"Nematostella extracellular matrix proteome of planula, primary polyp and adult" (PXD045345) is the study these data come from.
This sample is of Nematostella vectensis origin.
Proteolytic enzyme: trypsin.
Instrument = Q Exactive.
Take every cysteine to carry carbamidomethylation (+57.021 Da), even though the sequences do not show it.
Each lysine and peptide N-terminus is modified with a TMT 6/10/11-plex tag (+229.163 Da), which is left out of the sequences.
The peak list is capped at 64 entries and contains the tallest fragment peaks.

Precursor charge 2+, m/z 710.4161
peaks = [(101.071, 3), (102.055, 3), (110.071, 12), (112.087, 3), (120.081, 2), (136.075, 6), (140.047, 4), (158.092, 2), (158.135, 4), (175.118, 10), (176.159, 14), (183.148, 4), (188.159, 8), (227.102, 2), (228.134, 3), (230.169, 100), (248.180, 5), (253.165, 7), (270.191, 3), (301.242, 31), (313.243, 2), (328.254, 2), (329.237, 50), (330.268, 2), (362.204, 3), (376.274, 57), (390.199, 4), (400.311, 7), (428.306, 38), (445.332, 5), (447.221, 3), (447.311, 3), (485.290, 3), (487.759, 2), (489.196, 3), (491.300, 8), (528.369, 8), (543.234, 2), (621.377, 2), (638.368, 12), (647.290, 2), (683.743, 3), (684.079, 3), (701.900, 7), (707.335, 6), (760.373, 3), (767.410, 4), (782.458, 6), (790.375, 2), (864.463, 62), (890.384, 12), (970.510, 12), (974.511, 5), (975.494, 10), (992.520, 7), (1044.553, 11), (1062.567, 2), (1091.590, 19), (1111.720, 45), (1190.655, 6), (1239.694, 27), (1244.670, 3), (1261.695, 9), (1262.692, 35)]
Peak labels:
m/z 101.07: imm(Q)
m/z 102.06: imm(E)
m/z 120.08: imm(F)
m/z 227.10: internal-PE
m/z 228.13: internal-VQ
m/z 230.17: tag ion
m/z 301.24: a1
m/z 329.24: b1
m/z 376.27: y1
m/z 400.31: a2
m/z 428.31: b2
m/z 487.76: y6-18^2
m/z 489.20: internal-PEFD
m/z 491.30: y2
m/z 528.37: a3
m/z 638.37: y3
m/z 701.90: precursor-17^2
m/z 767.41: y4
m/z 782.46: b5
m/z 864.46: y5
m/z 974.51: y6-18
m/z 975.49: y6-17
m/z 992.52: y6
m/z 1044.55: b7
m/z 1091.59: y7
First choice: VVQPEFDK (near certain)
PTMs: only the fixed ones
Calculated monoisotopic mass: 1418.8175 Da
Precursor error: +0.1 ppm
Share of listed intensity explained: 62%
Bonds covered: 7 of 7
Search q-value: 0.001
Protein's organism: Nematostella vectensis
Measured neutral mass: 1418.818 Da
Residues the ladder does not order: none